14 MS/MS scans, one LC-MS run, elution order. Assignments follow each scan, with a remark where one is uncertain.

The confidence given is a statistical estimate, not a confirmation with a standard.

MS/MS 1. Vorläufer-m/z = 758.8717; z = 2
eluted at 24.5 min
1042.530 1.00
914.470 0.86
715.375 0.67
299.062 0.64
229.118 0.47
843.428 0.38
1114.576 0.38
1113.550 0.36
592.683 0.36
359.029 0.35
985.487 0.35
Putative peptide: LDSSAGAAQSSSGHIK selected as M+1
Assignment confidence: very likely, 90%
Close rivals: none in contention
Molecular formula: C61H102N20O25 | Explained intensity: 70% | Bond coverage: 7 of 15
Fragment annotation:
715.375: y7
843.428: y8
914.470: y9
985.487: y10
1042.530: y11
1113.550: y12
229.118: b2

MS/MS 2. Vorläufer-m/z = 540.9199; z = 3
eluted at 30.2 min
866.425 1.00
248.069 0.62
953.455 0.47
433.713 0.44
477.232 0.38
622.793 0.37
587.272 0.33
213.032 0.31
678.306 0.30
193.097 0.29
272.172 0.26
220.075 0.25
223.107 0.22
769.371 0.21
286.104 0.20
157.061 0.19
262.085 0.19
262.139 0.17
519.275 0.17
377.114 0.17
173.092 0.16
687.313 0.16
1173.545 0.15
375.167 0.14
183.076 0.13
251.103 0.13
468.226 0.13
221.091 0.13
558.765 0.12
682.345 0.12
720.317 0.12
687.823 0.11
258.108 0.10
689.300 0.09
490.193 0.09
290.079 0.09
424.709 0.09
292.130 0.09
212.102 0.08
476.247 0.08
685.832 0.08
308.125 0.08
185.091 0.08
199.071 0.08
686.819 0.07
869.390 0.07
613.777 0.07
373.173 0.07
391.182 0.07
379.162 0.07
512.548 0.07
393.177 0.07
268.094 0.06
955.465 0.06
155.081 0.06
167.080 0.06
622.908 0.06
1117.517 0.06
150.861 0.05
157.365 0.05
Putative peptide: SLM(ox)GYVSGFGITEDK selected as M+1
Assignment confidence: long shot, 25%
Close rivals: none in contention
Fragment annotation:
262.139: y2
391.182: y3
866.425: y8
433.713: y8++
953.455: y9
477.232: y9++
373.173: y3-H2O
424.709: y8-H2O++
468.226: y9-H2O++
292.130: internal-SGF

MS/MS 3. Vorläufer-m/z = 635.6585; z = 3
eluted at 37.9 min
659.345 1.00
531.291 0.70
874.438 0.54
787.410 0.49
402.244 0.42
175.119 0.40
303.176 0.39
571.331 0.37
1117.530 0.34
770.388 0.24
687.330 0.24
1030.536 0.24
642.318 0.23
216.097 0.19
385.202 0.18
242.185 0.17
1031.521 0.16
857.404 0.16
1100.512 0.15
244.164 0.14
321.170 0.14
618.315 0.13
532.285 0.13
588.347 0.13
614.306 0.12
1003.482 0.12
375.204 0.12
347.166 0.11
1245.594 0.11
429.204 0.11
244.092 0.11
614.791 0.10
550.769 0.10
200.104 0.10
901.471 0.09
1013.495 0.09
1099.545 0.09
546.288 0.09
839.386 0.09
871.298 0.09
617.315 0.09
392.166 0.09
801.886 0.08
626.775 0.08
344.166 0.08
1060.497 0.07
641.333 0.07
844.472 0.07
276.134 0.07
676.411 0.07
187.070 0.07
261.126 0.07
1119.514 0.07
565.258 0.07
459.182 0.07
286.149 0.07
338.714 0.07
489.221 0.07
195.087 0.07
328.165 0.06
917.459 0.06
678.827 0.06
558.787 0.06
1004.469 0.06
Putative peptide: LKAFQAQGGESQQEVQR selected as M+1
Assignment confidence: near certain, 99%
Close rivals: none in contention
Molecular formula: C80H130N26O28 | Explained intensity: 76% | Bond coverage: 13 of 16
Fragment annotation:
175.119: y1
303.176: y2
402.244: y3
531.291: y4
659.345: y5
787.410: y6
874.438: y7
1003.482: y8
1060.497: y9
1117.530: y10
1245.594: y11
242.185: b2
588.347: b5
844.472: b8
901.471: b9
1030.536: b10
286.149: y2-NH3
641.333: y5-H2O
642.318: y5-NH3
321.170: y5-H2O++
770.388: y6-NH3
385.202: y6-H2O++
857.404: y7-NH3
429.204: y7-NH3++
1100.512: y10-NH3
571.331: b5-NH3
1013.495: b10-NH3
1099.545: b11-H2O
550.769: b11-NH3++
614.306: b12-H2O++
614.791: b12-NH3++
678.827: b13-NH3++
187.070: internal-GE
200.104: internal-QA
216.097: internal-SQ
244.092: internal-GGE
276.134: internal-FQ

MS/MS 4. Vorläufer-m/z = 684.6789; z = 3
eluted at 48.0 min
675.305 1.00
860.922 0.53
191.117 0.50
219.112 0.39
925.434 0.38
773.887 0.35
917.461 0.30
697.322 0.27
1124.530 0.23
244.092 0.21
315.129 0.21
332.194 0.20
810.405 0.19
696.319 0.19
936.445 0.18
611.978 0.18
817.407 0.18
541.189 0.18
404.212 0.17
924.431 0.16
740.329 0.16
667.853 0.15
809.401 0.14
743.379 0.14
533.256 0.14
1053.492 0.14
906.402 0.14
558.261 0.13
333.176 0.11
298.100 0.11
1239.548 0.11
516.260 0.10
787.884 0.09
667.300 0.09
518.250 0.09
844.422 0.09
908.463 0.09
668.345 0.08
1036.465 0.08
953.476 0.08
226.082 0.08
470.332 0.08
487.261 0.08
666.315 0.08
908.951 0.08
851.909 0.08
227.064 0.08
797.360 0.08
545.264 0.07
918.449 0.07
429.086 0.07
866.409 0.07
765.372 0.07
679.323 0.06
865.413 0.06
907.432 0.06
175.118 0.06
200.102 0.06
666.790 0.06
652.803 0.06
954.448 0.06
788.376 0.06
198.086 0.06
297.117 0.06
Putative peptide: AFLSSPDHVNRPINGN(deam)GKQ
Assignment confidence: long shot, 35%
Close rivals: AFLSSPDHVNRPINGNGKQ(deam) (long shot, 20%); AFLSSPDHVNRPIN(deam)GNGKQ (long shot, 15%); AFLSSPDHVN(deam)RPINGNGKQ (long shot, 5%)
Fragment annotation (top candidate):
667.853: y12++
773.887: y14++
817.407: y15++
917.461: y17++
611.978: y17+++
219.112: b2
332.194: b3
860.922: b16++
953.476: b18++
765.372: y14-NH3++
908.463: y17-H2O++
908.951: y17-NH3++
936.445: b9-H2O
851.909: b16-H2O++
191.117: a2

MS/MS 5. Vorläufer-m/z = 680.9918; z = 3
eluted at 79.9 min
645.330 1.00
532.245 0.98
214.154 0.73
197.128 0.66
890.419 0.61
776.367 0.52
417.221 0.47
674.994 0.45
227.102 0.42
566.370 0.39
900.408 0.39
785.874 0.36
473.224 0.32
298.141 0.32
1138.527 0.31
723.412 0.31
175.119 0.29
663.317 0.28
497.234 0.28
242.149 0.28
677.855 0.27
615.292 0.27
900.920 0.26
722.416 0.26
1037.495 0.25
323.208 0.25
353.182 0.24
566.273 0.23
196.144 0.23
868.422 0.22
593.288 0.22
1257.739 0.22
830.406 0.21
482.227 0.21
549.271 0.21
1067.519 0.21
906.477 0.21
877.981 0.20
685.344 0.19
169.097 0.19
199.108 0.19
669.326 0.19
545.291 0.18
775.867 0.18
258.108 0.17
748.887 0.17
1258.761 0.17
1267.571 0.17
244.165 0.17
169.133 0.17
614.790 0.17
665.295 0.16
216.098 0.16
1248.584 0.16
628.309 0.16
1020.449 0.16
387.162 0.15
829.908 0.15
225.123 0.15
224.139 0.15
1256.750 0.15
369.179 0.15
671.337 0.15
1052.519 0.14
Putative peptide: QIQEFKETFNMIDQNR
Assignment confidence: near certain, 99%
Close rivals: none in contention
Molecular formula: C88H137N25O29S | Explained intensity: 44% | Bond coverage: 10 of 15 | From protein: Myosin regulatory light polypeptide 9 (LOC100773545, A0A3L7ICE3) | Residues: 30-45
Fragment annotation:
175.119: y1
417.221: y3
532.245: y4
645.330: y5
776.367: y6
890.419: y7
1037.495: y8
1138.527: y9
1267.571: y10
900.408: y14++
242.149: b2
1020.449: y8-NH3
224.139: b2-H2O
225.123: b2-NH3
353.182: b3-NH3
482.227: b4-NH3
628.309: b5-H2O
1248.584: b10-NH3
214.154: a2
674.994: precursor-H2O+++
258.108: internal-QE

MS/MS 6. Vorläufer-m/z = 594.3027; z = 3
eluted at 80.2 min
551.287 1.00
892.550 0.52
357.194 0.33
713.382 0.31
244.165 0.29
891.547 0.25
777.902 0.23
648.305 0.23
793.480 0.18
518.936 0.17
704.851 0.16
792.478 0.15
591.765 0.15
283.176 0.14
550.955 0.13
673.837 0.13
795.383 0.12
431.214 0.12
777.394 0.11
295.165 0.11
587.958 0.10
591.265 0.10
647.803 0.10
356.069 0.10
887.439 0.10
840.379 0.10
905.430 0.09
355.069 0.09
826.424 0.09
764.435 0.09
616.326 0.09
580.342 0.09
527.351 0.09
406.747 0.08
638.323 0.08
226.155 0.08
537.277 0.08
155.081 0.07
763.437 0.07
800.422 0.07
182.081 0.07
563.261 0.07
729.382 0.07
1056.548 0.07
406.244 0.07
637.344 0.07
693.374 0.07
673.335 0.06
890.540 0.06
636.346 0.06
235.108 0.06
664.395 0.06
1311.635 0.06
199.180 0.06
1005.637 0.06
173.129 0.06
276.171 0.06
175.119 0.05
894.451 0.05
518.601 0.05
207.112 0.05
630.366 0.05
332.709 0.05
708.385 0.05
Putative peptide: FKMPSFGVSSPGKPTVD
Assignment confidence: very likely, 90%
Close rivals: none in contention
Molecular formula: C81H125N19O24S | Explained intensity: 15% | Bond coverage: 7 of 16 | From protein: Protein AHNAK2 isoform X2 (Ahnak2, A0A9J7FZR3)
Fragment annotation:
431.214: y4
616.326: y6
713.382: y7
357.194: y7++
800.422: y8
887.439: y9
276.171: b2
795.383: b7
894.451: b8

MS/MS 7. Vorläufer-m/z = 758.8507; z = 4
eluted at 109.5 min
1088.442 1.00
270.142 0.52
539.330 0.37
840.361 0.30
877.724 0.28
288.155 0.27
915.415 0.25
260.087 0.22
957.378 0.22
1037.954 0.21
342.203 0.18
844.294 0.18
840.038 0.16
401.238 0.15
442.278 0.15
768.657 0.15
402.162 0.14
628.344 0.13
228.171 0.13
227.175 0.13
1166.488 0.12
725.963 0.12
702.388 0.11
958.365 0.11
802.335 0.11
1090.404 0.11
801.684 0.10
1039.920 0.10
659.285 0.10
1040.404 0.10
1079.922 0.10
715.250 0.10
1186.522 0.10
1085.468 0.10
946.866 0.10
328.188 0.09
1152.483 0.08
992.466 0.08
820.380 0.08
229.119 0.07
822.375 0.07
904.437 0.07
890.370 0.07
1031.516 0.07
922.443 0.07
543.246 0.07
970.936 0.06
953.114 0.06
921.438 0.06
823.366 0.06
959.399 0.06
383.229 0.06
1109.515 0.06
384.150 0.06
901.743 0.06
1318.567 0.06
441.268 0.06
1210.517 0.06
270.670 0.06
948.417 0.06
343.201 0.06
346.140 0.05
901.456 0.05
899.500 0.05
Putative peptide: DGIHNVEGVAVDWMGNN(deam)LYWTDDGPKK selected as M+1
Assignment confidence: long shot, 20%
Close rivals: DGIHNVEGVAVDWMGN(deam)NLYWTDDGPKK selected as M+1 (long shot, 20%)
Fragment annotation (top candidate):
1109.515: y9
820.380: y14++
970.936: y16++
822.375: b8
921.438: b9
992.466: b10
922.443: b9 isotope

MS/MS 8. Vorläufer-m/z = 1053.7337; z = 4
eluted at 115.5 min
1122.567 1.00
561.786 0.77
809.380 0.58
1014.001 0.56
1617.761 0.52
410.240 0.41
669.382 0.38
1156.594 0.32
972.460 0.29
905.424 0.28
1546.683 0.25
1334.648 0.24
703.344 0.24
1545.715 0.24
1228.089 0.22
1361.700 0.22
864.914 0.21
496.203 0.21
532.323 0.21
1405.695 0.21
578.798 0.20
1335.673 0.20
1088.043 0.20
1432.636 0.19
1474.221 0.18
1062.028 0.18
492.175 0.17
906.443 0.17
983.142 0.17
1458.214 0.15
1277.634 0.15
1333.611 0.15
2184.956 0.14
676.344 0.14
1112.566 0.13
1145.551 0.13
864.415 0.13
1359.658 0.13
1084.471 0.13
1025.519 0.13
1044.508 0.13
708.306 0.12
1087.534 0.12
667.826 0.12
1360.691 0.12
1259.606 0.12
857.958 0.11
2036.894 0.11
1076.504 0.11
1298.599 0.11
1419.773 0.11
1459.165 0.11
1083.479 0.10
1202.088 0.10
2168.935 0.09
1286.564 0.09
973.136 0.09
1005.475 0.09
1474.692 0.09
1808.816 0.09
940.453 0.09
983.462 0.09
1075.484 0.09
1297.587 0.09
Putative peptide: AN(deam)GEVNPHYDSTFLFDNDFPALQPDAPDPGPSDHPLFR selected as M+1
Assignment confidence: toss-up, 50%
Close rivals: ANGEVNPHYDSTFLFDNDFPALQPDAPDPGPSDHPLFR selected as M+2 (long shot, 15%); ANGEVNPHYDSTFLFDN(deam)DFPALQPDAPDPGPSDHPLFR selected as M+1 (long shot, 10%); ANGEVN(deam)PHYDSTFLFDNDFPALQPDAPDPGPSDHPLFR selected as M+1 (long shot, 10%)
Fragment annotation (top candidate):
532.323: y4
669.382: y5
1025.519: y9
1122.567: y10
561.786: y10++
1334.648: y12
667.826: y12++
1405.695: y13
703.344: y13++
1617.761: y15
809.380: y15++
1014.001: y19++
676.344: y19+++
1087.534: y20++
1202.088: y22++
1546.683: b14
1297.587: b23++
864.415: y16-H2O++
864.914: y16-NH3++
1005.475: y19-NH3++
708.306: b13-H2O++
410.240: internal-PALQ
492.175: internal-FDND
496.203: internal-PDAPD
1088.043: y20++ isotope

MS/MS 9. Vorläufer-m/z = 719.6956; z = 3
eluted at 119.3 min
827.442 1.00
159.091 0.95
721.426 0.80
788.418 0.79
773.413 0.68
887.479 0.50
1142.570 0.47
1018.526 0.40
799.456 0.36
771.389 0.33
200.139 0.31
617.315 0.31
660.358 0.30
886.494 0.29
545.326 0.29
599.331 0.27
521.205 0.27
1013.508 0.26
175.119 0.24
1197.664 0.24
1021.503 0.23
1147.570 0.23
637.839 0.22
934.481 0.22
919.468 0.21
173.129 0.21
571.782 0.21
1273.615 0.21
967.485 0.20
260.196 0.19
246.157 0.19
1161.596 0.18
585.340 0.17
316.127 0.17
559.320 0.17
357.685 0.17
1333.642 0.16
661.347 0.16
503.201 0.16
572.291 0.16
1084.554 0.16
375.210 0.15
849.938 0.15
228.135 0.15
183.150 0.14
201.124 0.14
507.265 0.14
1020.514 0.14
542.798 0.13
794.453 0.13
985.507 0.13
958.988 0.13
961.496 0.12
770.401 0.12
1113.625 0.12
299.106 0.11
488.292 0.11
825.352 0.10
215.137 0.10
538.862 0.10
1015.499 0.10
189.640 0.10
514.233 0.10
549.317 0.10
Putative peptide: none found

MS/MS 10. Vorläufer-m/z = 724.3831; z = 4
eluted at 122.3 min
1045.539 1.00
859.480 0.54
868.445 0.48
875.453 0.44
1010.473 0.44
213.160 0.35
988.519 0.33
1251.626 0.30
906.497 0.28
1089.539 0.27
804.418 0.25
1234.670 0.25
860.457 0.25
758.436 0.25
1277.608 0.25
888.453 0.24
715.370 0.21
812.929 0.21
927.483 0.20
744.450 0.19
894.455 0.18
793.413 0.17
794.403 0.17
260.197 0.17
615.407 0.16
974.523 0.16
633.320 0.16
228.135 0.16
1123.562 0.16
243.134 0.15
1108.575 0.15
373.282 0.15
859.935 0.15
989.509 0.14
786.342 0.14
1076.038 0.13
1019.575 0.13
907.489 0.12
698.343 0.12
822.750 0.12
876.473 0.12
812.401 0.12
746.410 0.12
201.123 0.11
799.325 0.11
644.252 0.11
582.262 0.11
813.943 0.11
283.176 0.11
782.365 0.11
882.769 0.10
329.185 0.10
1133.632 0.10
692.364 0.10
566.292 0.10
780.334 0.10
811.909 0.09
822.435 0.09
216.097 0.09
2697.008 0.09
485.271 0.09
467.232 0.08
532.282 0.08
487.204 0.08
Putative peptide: LVESHLDSEIQKLDQIGEDELELLK selected as M+1
Assignment confidence: near certain, 98%
Close rivals: none in contention
Molecular formula: C126H209N31O46 | Explained intensity: 47% | Bond coverage: 17 of 24 | From protein: Thioredoxin domain-containing protein 9 (Txndc9, A0A9J7EVQ7) | Residues: 70-94
Fragment annotation:
260.197: y2
373.282: y3
615.407: y5
744.450: y6
859.480: y7
988.519: y8
1045.539: y9
822.435: y21+++
894.455: y23+++
927.483: y24+++
213.160: b2
566.292: b5
794.403: b7
1010.473: b9
1123.562: b10
1251.626: b11
804.418: b14++
868.445: b15++
859.935: b15-NH3++
243.134: internal-EI
485.271: internal-QKLD
487.204: internal-EDEL

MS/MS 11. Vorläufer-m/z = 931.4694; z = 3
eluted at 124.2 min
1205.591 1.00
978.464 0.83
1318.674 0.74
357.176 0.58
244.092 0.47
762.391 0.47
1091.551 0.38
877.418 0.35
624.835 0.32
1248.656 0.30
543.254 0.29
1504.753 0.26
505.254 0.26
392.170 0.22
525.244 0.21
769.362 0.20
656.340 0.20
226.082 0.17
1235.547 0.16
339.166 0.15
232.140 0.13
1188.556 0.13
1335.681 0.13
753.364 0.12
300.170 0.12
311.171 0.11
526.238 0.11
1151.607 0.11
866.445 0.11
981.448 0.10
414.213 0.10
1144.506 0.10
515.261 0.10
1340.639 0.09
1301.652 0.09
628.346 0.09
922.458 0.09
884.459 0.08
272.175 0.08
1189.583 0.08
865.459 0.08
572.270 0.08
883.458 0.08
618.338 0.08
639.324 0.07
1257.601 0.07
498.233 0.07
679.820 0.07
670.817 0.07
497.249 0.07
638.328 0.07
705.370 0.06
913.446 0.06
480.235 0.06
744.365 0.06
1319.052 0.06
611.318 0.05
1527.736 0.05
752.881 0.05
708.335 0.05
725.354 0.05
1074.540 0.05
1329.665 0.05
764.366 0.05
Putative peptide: HLQDQFPDYLTVSPPIGDLQAFYK
Assignment confidence: very likely, 90%
Close rivals: none in contention
Molecular formula: C131H190N30O38 | Explained intensity: 31% | Bond coverage: 10 of 23
Fragment annotation:
656.340: y5
884.459: y7
1151.607: y10
1248.656: y11
624.835: y11++
1335.681: y12
769.362: b6
981.448: b8
1144.506: b9
1257.601: b10
679.820: b11++
639.324: y5-NH3
866.445: y7-H2O
1318.674: y12-NH3
1340.639: b11-H2O
670.817: b11-H2O++
1527.736: b13-NH3
764.366: b13-NH3++
357.176: internal-LQD

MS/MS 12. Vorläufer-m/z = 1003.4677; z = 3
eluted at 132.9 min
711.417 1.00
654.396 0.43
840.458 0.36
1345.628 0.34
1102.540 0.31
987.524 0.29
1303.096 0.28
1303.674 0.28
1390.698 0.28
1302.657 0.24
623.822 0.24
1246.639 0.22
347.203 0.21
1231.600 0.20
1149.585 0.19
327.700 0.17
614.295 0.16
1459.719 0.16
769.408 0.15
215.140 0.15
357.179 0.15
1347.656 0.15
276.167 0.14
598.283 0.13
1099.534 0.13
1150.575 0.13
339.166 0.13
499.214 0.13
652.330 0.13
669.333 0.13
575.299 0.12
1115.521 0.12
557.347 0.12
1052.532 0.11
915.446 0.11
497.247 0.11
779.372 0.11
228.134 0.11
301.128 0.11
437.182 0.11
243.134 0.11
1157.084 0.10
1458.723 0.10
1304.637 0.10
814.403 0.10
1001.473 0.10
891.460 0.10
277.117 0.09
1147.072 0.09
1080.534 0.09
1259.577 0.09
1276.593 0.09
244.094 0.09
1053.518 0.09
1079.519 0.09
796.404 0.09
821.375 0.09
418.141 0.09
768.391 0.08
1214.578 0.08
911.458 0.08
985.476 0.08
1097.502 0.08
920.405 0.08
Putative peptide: ELNWASINGFC(cam)EQLNEDFEGPPLATR selected as M+1
Assignment confidence: near certain, 98%
Close rivals: none in contention
Molecular formula: C132H195N35O44S | Explained intensity: 54% | Bond coverage: 16 of 25 | From protein: ADP-ribosylation factor-binding protein GGA1 isoform X2 (Gga1, A0A3L7I329) | Residues: 24-49
Fragment annotation:
276.167: y2
347.203: y3
557.347: y5
654.396: y6
327.700: y6++
711.417: y7
840.458: y8
987.524: y9
1102.540: y10
1231.600: y11
1345.628: y12
1458.723: y13
1097.502: y19++
243.134: b2
357.179: b3
614.295: b5
814.403: b7
985.476: b9
1214.578: y11-NH3
339.166: b3-H2O
796.404: b7-H2O
1115.521: b10-NH3
215.140: a2
228.134: internal-LN
244.094: internal-NE
277.117: internal-FE
301.128: internal-NW
418.141: internal-C(cam)EQ
1459.719: y13 isotope

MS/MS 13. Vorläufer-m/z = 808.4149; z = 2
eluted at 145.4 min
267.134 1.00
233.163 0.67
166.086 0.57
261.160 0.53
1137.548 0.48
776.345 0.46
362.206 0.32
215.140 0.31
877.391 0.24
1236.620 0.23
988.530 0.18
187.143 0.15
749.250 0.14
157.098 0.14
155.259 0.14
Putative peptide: FLTPDFTSLDVLTF
Assignment confidence: very likely, 90%
Close rivals: none in contention
Molecular formula: C78H114N14O23 | Explained intensity: 76% | Bond coverage: 6 of 13
Fragment annotation:
166.086: y1
267.134: y2
261.160: b2
362.206: b3
1137.548: b10
1236.620: b11
233.163: a2
187.143: internal-LT-CO
215.140: internal-LT

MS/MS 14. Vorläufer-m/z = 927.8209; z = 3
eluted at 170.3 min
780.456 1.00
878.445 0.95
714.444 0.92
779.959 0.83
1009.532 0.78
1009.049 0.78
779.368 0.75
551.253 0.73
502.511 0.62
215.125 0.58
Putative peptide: SFSWSVLAVDEAHRLKNQSSLLHR selected as M+1
Assignment confidence: toss-up, 50%
Close rivals: none in contention
Fragment annotation:
780.456: y13++
878.445: b8

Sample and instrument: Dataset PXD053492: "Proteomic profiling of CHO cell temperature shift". The biological source of the sample is Cricetulus griseus. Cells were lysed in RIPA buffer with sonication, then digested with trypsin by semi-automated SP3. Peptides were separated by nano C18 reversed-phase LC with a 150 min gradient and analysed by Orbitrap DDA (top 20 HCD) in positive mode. Conditions of this sample: strain: CHO-K1 (monoclonal antibody producing); material: cells; medium: SFM-II; treatment: 37 °C (no shift). Proteolysis: trypsin. The instrument in this experiment was Orbitrap Eclipse; ions were fragmented by HCD.